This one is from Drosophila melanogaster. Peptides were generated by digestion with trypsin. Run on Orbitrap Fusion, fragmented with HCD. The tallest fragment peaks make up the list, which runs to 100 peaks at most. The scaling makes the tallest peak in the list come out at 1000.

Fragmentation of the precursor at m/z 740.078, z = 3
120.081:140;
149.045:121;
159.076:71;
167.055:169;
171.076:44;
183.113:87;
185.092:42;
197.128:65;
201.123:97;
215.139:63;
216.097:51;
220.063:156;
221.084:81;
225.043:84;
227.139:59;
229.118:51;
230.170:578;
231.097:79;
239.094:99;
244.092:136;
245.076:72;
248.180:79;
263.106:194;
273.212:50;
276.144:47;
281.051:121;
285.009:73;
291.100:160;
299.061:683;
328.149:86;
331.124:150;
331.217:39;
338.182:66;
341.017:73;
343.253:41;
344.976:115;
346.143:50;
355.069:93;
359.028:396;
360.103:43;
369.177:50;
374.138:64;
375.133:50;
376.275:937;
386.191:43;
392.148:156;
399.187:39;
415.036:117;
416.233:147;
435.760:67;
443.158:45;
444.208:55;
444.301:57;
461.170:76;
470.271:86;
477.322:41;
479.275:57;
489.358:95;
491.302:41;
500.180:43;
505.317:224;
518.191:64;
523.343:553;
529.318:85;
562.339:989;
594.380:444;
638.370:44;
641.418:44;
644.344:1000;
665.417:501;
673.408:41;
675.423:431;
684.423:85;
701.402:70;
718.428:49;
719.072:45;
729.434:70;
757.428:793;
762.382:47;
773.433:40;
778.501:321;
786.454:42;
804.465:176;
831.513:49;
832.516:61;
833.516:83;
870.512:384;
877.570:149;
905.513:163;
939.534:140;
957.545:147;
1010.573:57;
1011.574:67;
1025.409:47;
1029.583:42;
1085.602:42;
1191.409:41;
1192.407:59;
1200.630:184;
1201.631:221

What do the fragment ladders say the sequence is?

The neutral mass is 2217.212 Da for the 3+ precursor at m/z 740.078.

Series: y; read from: C-terminus; start: water plus a proton (19.018):
y1 376.275: +357.257 = K(+229.16)
y2 505.317: +129.042 = E
y3 562.339: +57.022 = G
y4 675.423: +113.084 = L/I
y5 804.465: +129.042 = E
y6 905.513: +101.048 = T
From: last y ion; to: whole peptide (MH+); difference: 1312.71 = a gap, left open

b series from the N-terminal end, starting value H+ (1.007):
b? 416.233: +415.226 = a gap that fits W, or A + D, or E + G, after taking off the terminal +229.16 (order open)
b? 529.318: +113.085 = L/I
b? 644.344: +115.026 = D
b? 757.428: +113.084 = L/I
b? 870.512: +113.084 = L/I
b? 957.545: +87.033 = S
b? 1085.602: +128.057 = a gap that fits Q, or A + G (order open)
b? 1200.630: +115.028 = D

b 1200.630 plus y 905.513 differs from the neutral mass plus two protons by 113.08 = L/I

Result: [415.226 Da]LDLLS[128.057 Da]DLTELGEK[TMT6plex], incomplete where a mass is shown. Read L as L or I.

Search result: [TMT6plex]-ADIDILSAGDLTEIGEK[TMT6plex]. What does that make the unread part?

415.226: [TMT6plex]-AD, 415.227 by calculation
128.057: AG, 128.059 by calculation
The whole peptide comes to 2217.215 Da, against 2217.212 measured.

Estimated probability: 99%
Assigned peaks: 216.097 [int(SAG)] | 230.170 [intact tag] | 244.092 [int(AGD)] | 273.212 [a1] | 331.124 [int(SAGD)] | 376.275 [y1] | 416.233 [b2] | 505.317 [y2] | 529.318 [b3] | 562.339 [y3] | 644.344 [b4] | 675.423 [y4] | 729.434 [a5] | 757.428 [b5] | 786.454 [y5-H2O] | 804.465 [y5] | 870.512 [b6] | 905.513 [y6] | 939.534 [b7-H2O] | 957.545 [b7] | 1010.573 [b8-H2O] | 1011.574 [b8-H2O isotope] | 1085.602 [b9] | 1200.630 [b10] | 1201.631 [b10 isotope]